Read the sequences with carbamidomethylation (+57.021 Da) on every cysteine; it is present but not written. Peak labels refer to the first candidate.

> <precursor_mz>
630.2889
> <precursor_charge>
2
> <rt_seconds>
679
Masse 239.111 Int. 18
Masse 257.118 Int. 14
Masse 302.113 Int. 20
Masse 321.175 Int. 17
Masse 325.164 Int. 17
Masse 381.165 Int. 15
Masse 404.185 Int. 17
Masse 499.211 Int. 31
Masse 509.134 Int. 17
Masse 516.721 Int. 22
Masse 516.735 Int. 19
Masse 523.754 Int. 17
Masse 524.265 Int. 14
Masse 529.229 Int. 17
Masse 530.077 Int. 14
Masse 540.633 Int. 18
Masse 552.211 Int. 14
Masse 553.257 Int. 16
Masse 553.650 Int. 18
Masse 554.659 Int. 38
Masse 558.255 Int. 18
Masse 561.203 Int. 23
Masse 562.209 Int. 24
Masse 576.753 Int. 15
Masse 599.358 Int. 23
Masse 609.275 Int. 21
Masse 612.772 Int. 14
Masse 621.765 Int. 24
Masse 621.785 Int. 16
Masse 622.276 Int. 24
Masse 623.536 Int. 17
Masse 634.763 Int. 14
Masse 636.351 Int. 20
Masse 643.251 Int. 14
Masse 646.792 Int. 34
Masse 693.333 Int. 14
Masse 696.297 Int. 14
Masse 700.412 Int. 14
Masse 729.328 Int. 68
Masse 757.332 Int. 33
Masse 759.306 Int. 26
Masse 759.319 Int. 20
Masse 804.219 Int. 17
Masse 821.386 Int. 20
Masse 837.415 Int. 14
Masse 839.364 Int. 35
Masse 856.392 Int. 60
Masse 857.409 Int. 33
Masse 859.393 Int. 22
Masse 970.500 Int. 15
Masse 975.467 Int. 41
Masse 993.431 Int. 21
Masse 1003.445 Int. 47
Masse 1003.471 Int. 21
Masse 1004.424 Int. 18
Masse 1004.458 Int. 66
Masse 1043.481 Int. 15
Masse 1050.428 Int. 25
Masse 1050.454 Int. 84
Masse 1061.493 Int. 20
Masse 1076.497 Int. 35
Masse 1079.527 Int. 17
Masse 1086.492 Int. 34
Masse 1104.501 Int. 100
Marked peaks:
* 257.118 = y2 +TH
* 404.185 = y3 +F
* 970.500 = y8
* 561.203 = b4
* 757.332 = b6 +PV
* 856.392 = b7 +V
* 1003.471 = b8 +F
* 1104.501 = b9 +T
* 239.111 = y2-H2O
* 839.364 = b7-NH3
* 1086.492 = b9-H2O
* 729.328 = a6
* 975.467 = a8
* 621.785 = parent-NH3^2
ID: CEDRPVVFTH 99%
PTMs: only the fixed ones; Calculated mass: 1258.5765 Da; Precursor mass error: -10.5 ppm; Intensity explained: 31%; Cleavages seen: 6 of 9; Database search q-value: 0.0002; Specificity: one end was not made by the enzyme

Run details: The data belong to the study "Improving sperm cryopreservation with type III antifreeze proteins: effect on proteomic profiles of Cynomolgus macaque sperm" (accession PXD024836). Digestion: trypsin. What were the spectra measured on? timsTOF Pro.